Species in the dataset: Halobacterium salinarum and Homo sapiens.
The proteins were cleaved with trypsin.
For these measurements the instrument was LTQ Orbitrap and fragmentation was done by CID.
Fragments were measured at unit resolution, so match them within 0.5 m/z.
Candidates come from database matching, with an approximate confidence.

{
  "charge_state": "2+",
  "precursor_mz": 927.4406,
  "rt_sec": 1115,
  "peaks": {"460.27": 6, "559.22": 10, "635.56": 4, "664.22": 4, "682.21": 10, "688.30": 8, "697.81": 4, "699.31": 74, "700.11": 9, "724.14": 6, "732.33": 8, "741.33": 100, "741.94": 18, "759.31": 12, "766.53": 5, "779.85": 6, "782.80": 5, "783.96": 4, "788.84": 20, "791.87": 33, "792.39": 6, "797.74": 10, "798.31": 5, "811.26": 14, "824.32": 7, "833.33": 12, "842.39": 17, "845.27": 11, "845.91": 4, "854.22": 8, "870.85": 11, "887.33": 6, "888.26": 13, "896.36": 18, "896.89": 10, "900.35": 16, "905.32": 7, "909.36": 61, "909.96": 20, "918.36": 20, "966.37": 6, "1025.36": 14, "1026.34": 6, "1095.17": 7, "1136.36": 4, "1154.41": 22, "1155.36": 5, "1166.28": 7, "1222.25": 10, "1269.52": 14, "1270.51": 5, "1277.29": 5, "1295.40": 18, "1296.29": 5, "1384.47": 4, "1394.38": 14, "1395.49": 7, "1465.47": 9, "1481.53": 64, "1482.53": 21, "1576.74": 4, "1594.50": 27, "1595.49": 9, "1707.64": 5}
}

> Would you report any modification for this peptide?
No, none.

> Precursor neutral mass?
1852.867 Da = 2 × (m/z − 1.00728).

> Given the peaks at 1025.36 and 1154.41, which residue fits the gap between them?
Taking the difference yields 129.05, in agreement with glutamate (E), residue mass 129.04.

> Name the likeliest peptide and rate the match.
* LGTTPDDEHEAEVAEIK: near certain, 99%

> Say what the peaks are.
y4+: 460.27
y5+: 559.22
b7-H2O+: 682.21
y6+: 688.30
y13-H2O++: 732.33
y13++: 741.33
y7+: 759.31
y14-H2O++: 782.80
y14++: 791.87
b15++: 797.74
b8-H2O+: 811.26
y15-H2O++: 833.33
y15++: 842.39
b16++: 854.22
y16++: 870.85
y8+: 888.26
precursor-H2O++: 918.36
b9+: 966.37
y9+: 1025.36
y9+ M+1: 1026.34
b10+: 1095.17
y10-H2O+: 1136.36
y10+: 1154.41
y10+ M+1: 1155.36
b11+: 1166.28
y11+: 1269.52
y11+ M+1: 1270.51
b12-H2O+: 1277.29
b12+: 1295.40
b12+ M+1: 1296.29
y12+: 1384.47
b13+: 1394.38
b13+ M+1: 1395.49
b14+: 1465.47
y13+: 1481.53
y13+ M+1: 1482.53
b15+: 1594.50
b15+ M+1: 1595.49
b16+: 1707.64

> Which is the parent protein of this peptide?
A-type ATP synthase subunit A (atpA, Q9HNE3, Halobacterium salinarum), residues 558 to 574.

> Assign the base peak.
The ion at m/z 741.33 is y13++, corresponding to the last 13 residues (PDDEHEAEVAEIK), charge 2+.